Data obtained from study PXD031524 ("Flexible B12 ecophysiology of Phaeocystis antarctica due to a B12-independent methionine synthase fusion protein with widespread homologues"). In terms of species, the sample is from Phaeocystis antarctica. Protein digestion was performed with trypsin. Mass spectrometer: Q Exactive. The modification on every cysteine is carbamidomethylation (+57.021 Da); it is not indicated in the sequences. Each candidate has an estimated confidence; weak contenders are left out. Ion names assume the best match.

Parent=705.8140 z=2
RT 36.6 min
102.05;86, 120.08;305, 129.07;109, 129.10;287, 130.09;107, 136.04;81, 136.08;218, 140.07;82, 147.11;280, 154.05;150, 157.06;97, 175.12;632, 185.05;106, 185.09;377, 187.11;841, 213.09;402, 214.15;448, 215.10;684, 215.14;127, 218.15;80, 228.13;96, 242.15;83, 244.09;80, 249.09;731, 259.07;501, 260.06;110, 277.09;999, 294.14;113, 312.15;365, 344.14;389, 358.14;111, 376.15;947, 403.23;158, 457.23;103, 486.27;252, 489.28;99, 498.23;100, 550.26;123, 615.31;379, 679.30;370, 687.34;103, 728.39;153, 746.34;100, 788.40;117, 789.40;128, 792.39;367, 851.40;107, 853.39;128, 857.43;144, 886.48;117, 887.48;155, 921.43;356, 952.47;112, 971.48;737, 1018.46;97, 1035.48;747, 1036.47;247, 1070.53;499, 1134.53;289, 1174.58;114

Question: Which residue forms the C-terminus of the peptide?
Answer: Arginine, symbol R.

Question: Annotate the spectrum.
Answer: 102.05 imm(E) | 175.12 y1 | 213.09 b2-64 | 249.09 a2 | 259.07 b2-18 | 277.09 b2 | 312.15 b3-64 | 358.14 b3-18 | 376.15 b3 | 403.23 y3 | 486.27 y4-64 | 550.26 y4 | 615.31 y5-64 | 679.30 y5 | 792.39 y6 | 857.43 y7-64 | 921.43 y7 | 971.48 y8-64 | 1018.46 y8-17 | 1035.48 y8 | 1134.53 y9

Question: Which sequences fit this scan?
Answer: M(+15.99)EVNEIEM(+15.99)VER (almost certain, 99%)